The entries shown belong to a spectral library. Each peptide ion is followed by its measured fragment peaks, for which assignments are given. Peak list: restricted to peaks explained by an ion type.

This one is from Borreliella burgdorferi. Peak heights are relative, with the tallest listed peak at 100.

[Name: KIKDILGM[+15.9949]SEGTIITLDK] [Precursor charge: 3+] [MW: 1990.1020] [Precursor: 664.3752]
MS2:
129.102 = 100 y1-H2O+
130.086 = 12 y1-NH3+
147.113 = 27 y1+
187.144 = 15 int. TI-CO
189.087 = 9 int. SE-CO
201.124 = 13 int. DI-CO
205.064 = 8 int. GM[+15.9949]
215.139 = 15 int. TI
217.082 = 10 int. SE
229.119 = 8 int. DI
242.187 = 8 b2+
244.129 = 13 y2-H2O+
262.140 = 48 y2+
330.167 = 8 int. TLD
357.214 = 10 y3-H2O+
375.225 = 26 y3+
467.298 = 9 b4-H2O+
468.283 = 11 b4-NH3+
470.298 = 11 int. IKDI
476.272 = 68 y4+
485.309 = 8 b4+
570.399 = 8 a5+
581.369 = 7 b5-NH3+
589.357 = 48 y5+
598.394 = 16 b5+
645.346 = 7 b12++
683.482 = 7 a6+
702.442 = 23 y6+
711.477 = 19 b6+
768.498 = 20 b7+
803.487 = 16 y7+
842.500 = 9 y8-H2O+
851.535 = 8 b8-CH4SO+
860.511 = 83 y8+
915.533 = 9 b8+
971.542 = 11 y9-H2O+
989.551 = 18 y9+
1058.577 = 9 y10-H2O+
1076.585 = 40 y10+
Estimated probability: 0.99

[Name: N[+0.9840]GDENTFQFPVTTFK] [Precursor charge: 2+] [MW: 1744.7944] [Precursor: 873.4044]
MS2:
120.081 = 43 imm F
129.102 = 10 y1-H2O+
130.086 = 5 y1-NH3+
147.113 = 15 y1+
173.056 = 10 b2+
197.129 = 6 int. PV
216.098 = 8 int. NT
245.077 = 14 int. DE
276.135 = 7 int. FQ
276.167 = 33 y2-H2O+
280.166 = 7 int. PVT-H2O
288.083 = 27 b3+
294.182 = 17 y2+
298.177 = 8 int. PVT
389.131 = 7 a4+
395.229 = 20 y3+
399.115 = 6 b4-H2O+
399.225 = 5 int. PVTT
417.126 = 11 b4+
496.277 = 38 y4+
514.143 = 8 b5-NH3+
531.169 = 6 b5+
546.293 = 5 int. PVTTF
614.206 = 11 b6-H2O+
615.193 = 11 b6-NH3+
632.217 = 7 b6+
692.399 = 100 y6+
761.275 = 8 b7-H2O+
839.467 = 55 y7+
949.516 = 7 y8-H2O+
950.499 = 26 y8-NH3+
967.525 = 27 y8+
1114.594 = 43 y9+
1198.613 = 29 y10-NH3+
1215.642 = 28 y10+
1312.656 = 21 y11-NH3+
1329.684 = 16 y11+
Estimated probability: 0.99

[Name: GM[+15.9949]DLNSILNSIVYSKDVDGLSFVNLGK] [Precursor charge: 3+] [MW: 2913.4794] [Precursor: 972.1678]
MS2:
120.081 = 10 imm F
129.102 = 19 y1-H2O+
141.066 = 10 b2-CH4SO+
184.072 = 8 int. NS-H2O
201.124 = 18 int. SI
202.083 = 8 int. NS
204.134 = 25 y2+
205.064 = 46 b2+
228.134 = 9 int. LN
256.093 = 18 b3-CH4SO+
263.069 = 9 int. M[+15.9949]D
297.156 = 15 int. LNS-H2O
302.081 = 8 b3-H2O+
315.167 = 27 int. LNS
317.218 = 14 y3+
320.092 = 100 b3+
343.161 = 11 int. DLN
405.181 = 23 a4+
414.237 = 18 y4-NH3+
428.251 = 15 int. LNSI
431.262 = 28 y4+
433.176 = 16 b4+
483.221 = 8 b5-CH4SO+
530.334 = 8 y5+
677.397 = 14 y6+
696.384 = 9 y13++
739.899 = 8 y14++
764.434 = 35 y7+
812.925 = 8 y15-NH3++
821.426 = 8 y15++
934.537 = 36 y9+
1049.560 = 26 y10+
1084.586 = 34 y20++
1148.630 = 18 y11+
1184.649 = 12 y22++
1233.157 = 9 y23-NH3++
1241.663 = 19 y23++
1242.166 = 32 y23++ M+1
1263.657 = 25 y12+
1391.757 = 9 y13+
1392.749 = 12 y13+ M+1
1478.783 = 30 y14+
1624.833 = 9 y15-NH3+
1641.852 = 40 y15+
1740.921 = 21 y16+
Estimated probability: 0.99

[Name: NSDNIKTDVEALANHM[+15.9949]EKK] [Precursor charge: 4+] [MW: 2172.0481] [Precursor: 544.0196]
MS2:
110.071 = 16 imm H
129.102 = 100 y1-H2O+
130.086 = 14 y1-NH3+
147.113 = 21 y1+
174.088 = 8 a2+
202.082 = 8 b2+
275.208 = 6 y2+
437.218 = 9 y7++
493.759 = 8 y8++
497.278 = 8 y9-CH4SO++
529.278 = 18 y9++
593.798 = 11 y10++
643.335 = 7 y11++
688.346 = 9 y5+
738.385 = 10 y6-CH4SO+
751.372 = 14 y13++
802.388 = 8 y6+
809.429 = 10 y7-CH4SO+
815.418 = 11 y14++
873.427 = 17 y7+
986.505 = 8 y8+
Estimated probability: 0.99